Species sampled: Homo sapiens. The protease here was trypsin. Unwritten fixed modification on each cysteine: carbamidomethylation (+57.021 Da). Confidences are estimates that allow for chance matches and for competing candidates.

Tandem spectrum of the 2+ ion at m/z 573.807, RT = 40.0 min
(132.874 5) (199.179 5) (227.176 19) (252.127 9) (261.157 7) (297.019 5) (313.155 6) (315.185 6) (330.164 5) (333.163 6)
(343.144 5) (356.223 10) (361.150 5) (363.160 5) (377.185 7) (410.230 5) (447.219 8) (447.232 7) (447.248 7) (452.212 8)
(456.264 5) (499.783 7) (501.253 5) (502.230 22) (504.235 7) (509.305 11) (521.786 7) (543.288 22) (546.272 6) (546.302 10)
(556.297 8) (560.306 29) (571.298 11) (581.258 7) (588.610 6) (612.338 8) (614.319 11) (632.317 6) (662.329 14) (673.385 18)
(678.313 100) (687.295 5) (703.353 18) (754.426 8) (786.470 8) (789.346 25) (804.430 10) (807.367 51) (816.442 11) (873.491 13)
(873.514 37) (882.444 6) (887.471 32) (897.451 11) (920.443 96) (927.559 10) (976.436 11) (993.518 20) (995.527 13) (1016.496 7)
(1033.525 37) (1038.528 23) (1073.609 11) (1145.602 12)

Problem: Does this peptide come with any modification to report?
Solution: None.

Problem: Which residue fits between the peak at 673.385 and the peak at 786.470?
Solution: Gap 113.085: leucine or isoleucine (L/I), residue mass 113.084.

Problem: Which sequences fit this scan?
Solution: ICSLILADNK
Posterior probability: 0.90

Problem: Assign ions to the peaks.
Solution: {"y2": 261.157, "y4": 447.219, "y5": 560.306, "y6": 673.385, "y7": 786.470, "y8": 873.514, "y9": 1033.525, "b3": 361.150, "y5-NH3": 543.288, "y9-NH3": 1016.496, "b3-H2O": 343.144, "a3": 333.163}

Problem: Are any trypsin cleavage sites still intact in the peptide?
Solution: None.

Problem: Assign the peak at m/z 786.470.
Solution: At m/z 786.470: y7, corresponding to the last 7 residues (LILADNK), charge 1+.

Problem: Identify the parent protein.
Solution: Importin-4 (IPO4, Q8TEX9), residues 1026 to 1035.